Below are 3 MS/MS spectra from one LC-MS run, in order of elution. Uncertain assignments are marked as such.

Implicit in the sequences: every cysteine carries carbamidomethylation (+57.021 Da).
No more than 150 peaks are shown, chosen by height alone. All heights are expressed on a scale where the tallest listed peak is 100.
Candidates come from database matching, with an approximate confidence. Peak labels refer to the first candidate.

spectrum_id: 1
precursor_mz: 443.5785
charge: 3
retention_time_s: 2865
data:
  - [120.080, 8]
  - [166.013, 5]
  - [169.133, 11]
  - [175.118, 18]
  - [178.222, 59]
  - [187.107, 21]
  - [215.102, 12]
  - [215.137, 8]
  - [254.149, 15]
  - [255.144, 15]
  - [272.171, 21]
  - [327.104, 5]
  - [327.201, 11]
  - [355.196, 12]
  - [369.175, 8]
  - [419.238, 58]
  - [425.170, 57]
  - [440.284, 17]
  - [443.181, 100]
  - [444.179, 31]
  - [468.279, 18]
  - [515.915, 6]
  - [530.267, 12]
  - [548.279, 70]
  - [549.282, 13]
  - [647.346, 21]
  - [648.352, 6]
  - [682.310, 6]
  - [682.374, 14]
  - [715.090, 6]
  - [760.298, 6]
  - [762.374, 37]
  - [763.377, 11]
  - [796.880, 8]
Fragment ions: y1 +R 175.12, y2 +P 272.17, y3 +F 419.24, y4 +E 548.28, y5 +V 647.35, y6 +D 762.37, b2 +IT 215.14, b5 +GPV 468.28, b7 +VD 682.37, y2-NH3 255.14, y4-H2O 530.27, b3-H2O 254.15, a5 440.28, internal VD-CO 187.11, internal VD 215.10, internal TGPV 355.20, imm. F 120.08, y4 M+1 549.28, y5 M+1 648.35, y6 M+1 763.38
First choice: ITGPVVDVEFPR, 99%
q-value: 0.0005
Protein's organism: Mycolicibacterium smegmatis
Residues the ladder does not order: I1-T2, G3-V5

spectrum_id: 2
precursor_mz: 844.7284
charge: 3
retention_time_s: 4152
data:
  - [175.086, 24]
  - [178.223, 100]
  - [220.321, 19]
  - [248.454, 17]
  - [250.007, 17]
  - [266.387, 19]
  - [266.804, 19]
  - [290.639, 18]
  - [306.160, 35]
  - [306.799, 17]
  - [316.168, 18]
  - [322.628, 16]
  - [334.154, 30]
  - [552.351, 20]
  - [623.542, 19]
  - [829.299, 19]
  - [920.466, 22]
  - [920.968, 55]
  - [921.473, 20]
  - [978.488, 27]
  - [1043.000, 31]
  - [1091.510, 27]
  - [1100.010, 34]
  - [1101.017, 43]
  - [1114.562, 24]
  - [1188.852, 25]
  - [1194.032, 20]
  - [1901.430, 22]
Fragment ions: y9 1114.56, y16^2+ 920.47, y19^2+ +DED 1100.01, b2 +FW 334.15, y19-NH3^2+ 1091.51, a2 306.16
First choice: FWDEDPDAIDTLHTVLEVTCR, 60%

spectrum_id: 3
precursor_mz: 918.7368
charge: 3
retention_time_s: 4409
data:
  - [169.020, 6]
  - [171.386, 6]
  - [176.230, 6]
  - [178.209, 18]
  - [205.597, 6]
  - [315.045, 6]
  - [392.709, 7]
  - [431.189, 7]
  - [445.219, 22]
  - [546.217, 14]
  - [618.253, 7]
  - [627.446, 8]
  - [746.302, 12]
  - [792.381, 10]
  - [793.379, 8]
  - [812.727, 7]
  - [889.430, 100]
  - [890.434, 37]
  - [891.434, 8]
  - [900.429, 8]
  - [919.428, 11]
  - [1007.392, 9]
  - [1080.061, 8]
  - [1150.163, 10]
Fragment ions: y6 792.38, y7 +P 889.43, y7^2+ 445.22, b9 1007.39, internal PFADD 546.22, y6 M+1 793.38, y7 M+1 890.43, y7 M+2 891.43
First choice: TDNGEEFDVPFADDAEIPGTWLCR, 60%

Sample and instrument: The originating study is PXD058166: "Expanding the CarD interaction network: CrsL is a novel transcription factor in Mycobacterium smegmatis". organism=Mycolicibacterium smegmatis. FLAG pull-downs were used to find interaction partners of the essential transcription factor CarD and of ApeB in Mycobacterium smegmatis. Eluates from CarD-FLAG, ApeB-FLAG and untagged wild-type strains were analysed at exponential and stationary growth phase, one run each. Conditions of this sample: material: cells; genotype: CarD-FLAG; treatment: anhydrotetracycline induction; dose: 1 ng/mL anhydrotetracycline; time: stationary phase (24 h); medium: Middlebrook 7H9 with 0.2% glycerol and 0.05% Tween 80; extract: anti-FLAG immunoprecipitation eluate. For digestion, trypsin was used. Fragmentation: HCD; instrument: Orbitrap Fusion Lumos.